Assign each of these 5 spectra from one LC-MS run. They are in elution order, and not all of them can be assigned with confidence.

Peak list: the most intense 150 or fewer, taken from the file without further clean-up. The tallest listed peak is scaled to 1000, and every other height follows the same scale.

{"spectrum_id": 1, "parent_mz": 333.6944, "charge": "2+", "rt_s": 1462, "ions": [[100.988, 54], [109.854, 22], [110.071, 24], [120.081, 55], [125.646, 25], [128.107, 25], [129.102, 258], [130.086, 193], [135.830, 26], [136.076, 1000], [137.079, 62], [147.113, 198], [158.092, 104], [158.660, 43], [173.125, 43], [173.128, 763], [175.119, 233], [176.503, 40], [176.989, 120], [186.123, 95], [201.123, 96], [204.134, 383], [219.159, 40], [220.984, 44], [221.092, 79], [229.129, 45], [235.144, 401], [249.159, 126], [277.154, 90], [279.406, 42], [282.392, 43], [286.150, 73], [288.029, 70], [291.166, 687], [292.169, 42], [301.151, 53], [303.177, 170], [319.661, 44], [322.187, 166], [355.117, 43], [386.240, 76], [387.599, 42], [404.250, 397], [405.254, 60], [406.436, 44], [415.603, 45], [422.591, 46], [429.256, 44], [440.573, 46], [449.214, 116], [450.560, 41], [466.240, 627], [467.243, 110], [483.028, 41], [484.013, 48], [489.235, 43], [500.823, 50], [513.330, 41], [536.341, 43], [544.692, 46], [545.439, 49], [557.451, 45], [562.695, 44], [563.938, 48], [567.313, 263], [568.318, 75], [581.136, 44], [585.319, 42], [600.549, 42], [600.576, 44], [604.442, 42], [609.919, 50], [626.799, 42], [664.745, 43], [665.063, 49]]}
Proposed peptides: no reliable match

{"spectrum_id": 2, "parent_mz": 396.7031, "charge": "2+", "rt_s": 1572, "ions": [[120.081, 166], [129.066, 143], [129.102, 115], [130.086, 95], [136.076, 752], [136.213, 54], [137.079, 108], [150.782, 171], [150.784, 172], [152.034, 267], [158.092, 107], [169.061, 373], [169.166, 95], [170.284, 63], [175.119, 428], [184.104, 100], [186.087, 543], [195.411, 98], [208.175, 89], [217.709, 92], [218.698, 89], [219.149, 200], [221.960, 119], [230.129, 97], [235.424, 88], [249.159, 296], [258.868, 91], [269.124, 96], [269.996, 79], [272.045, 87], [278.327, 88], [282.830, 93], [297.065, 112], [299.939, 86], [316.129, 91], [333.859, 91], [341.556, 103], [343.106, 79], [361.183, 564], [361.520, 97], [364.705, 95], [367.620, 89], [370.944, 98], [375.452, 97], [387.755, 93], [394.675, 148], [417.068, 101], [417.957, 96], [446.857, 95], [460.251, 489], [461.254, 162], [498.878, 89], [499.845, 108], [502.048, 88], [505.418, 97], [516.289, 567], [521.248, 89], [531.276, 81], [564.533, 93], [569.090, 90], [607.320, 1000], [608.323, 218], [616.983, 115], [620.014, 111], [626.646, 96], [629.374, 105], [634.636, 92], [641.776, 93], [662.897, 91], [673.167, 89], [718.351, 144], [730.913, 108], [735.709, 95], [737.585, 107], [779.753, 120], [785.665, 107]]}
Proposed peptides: {"GQFVGER": 0.70}
Annotated peaks:
ion	m/z
imm F	120.081
a_2	158.092
b_2-NH3	169.061
y_1	175.119
b_2	186.087
b_3-NH3	316.129
y_3	361.183
y_4	460.251
y_4+i	461.254
y_5	607.320
y_5+i	608.323
y_6-NH3	718.351

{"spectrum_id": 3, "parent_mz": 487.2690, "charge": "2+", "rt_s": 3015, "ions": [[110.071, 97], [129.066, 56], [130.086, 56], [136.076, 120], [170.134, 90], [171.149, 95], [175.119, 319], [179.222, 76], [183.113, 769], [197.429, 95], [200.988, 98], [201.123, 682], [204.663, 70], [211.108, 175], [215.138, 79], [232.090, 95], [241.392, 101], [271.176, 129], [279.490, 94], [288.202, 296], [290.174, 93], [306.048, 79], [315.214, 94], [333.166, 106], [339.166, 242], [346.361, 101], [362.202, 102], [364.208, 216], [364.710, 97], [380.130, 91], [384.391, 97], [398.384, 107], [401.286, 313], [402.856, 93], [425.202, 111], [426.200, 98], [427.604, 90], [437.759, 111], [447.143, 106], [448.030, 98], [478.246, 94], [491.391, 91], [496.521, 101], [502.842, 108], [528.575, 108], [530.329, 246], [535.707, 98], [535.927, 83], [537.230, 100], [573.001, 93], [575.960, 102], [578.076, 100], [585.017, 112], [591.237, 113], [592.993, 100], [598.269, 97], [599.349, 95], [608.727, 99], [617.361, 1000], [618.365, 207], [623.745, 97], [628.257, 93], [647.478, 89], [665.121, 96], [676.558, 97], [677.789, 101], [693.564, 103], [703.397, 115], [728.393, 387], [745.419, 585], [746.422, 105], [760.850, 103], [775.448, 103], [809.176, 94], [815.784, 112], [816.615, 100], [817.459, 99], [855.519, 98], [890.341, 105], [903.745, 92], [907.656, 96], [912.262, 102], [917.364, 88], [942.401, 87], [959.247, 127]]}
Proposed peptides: {"EVQSELLR": 0.99}
Annotated peaks:
ion	m/z
y_1	175.119
a_2	201.123
b_2-H2O	211.108
y_2-NH3	271.176
y_2	288.202
b_3-H2O	339.166
y_6-H2O²⁺	364.208
y_6-H2O²⁺+i	364.710
y_3	401.286
b_4-H2O	426.200
y_4	530.329
y_5-H2O	599.349
y_5	617.361
y_5+i	618.365
y_6-NH3	728.393
y_6	745.419
y_6+i	746.422

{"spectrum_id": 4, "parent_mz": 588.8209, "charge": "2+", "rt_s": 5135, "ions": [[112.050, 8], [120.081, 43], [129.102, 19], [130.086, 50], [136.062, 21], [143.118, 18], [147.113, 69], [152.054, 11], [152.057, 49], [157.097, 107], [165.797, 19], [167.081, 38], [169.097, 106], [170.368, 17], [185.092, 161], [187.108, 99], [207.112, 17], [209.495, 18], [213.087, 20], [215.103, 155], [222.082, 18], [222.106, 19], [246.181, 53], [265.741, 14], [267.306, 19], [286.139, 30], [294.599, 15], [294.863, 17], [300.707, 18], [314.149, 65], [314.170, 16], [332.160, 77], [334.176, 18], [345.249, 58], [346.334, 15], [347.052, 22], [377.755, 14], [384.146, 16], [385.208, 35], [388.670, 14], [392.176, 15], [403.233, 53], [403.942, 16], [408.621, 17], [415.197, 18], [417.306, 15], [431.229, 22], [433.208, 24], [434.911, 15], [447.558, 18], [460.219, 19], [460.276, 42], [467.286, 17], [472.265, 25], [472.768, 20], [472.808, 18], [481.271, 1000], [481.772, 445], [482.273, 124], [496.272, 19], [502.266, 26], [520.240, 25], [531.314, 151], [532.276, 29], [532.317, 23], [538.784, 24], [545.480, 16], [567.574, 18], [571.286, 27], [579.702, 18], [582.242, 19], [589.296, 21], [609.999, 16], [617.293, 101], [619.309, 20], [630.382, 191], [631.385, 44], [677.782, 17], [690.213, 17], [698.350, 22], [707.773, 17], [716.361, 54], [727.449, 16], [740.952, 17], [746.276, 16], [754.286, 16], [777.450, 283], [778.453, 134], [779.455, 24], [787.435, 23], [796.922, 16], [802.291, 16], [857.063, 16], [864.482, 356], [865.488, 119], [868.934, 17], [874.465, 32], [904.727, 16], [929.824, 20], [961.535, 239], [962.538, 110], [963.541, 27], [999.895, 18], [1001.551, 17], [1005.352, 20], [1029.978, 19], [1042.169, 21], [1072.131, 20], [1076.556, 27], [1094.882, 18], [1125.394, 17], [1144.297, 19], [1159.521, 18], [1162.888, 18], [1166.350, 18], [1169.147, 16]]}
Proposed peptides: no reliable match

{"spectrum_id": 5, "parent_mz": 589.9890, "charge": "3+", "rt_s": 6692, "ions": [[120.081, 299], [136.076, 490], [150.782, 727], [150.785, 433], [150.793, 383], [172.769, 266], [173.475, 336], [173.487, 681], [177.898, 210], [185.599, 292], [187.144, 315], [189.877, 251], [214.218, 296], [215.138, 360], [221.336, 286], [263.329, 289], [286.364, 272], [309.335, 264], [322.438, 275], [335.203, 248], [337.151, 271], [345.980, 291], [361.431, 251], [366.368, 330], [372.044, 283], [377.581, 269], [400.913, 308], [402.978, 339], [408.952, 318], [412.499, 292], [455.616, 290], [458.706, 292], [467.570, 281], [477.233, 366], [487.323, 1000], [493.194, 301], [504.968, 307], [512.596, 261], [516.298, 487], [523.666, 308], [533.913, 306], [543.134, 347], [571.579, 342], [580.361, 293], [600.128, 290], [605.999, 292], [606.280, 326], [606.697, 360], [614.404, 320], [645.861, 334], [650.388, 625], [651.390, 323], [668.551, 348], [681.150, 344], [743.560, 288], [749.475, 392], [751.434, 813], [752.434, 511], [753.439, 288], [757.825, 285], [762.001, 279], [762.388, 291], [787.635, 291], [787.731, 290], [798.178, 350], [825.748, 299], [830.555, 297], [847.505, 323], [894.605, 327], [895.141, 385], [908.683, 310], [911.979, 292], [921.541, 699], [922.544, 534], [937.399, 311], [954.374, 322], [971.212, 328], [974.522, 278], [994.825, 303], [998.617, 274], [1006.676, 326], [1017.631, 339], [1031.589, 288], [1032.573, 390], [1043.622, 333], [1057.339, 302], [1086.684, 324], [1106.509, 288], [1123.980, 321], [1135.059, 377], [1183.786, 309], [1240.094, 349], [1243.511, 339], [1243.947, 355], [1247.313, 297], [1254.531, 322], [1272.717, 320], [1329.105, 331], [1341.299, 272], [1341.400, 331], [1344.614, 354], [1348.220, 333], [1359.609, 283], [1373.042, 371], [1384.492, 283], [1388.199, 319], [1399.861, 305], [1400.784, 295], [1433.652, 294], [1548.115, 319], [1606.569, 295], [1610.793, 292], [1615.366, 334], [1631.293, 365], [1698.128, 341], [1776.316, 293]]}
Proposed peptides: no peptide assigned

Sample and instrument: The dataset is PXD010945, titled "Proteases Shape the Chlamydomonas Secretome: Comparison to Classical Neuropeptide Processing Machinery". The sample was prepared from Chlamydomonas reinhardtii. Recorded for this sample: material: soluble secretome of mating gametes; extract: SDS-PAGE gel slice, tryptic digest. Proteins were subjected to digestion with trypsin. Acquisition instrument: Orbitrap Fusion.